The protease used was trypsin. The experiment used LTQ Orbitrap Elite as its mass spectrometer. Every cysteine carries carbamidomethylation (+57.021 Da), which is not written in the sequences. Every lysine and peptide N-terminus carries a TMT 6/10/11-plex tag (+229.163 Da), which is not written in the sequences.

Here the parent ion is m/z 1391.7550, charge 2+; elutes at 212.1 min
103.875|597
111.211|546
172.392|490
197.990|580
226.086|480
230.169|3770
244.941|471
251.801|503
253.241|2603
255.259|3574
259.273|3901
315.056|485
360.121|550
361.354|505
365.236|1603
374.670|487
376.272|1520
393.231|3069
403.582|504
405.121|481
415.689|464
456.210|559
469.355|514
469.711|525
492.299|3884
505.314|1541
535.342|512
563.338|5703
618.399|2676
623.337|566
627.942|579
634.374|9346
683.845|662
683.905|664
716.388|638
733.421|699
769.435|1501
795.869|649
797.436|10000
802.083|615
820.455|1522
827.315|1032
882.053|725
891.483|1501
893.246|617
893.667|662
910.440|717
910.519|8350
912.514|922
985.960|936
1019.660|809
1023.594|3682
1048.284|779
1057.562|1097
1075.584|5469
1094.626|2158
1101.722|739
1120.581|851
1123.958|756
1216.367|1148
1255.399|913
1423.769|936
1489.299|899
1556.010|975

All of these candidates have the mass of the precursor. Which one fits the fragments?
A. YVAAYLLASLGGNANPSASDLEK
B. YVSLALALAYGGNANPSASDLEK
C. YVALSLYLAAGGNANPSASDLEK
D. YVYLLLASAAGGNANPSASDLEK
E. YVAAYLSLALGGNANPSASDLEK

YVAAYLLASLGGNANPSASDLEK, listed as A. Looking at matched b and y ions, we get 15 for A, 9 for B, 10 for C, 9 for D and 13 for E.

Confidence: almost certain, 99%
Assigned peaks: 797.436: b5+, 634.374: b4+, 910.519: b6+, 563.338: b3+, 1075.584: y8+, 492.299: b2+, 230.169: tag ion, 1023.594: b7+, 393.231: b1+, 618.399: y3+, 1094.626: b8+, 365.236: a1+, 505.314: y2+, 820.455: y5+, 376.272: y1+, 769.435: a5+, 891.483: y6+, 1057.562: y8-H2O+, 733.421: y4+, 716.388: y4-NH3+, 535.342: a3+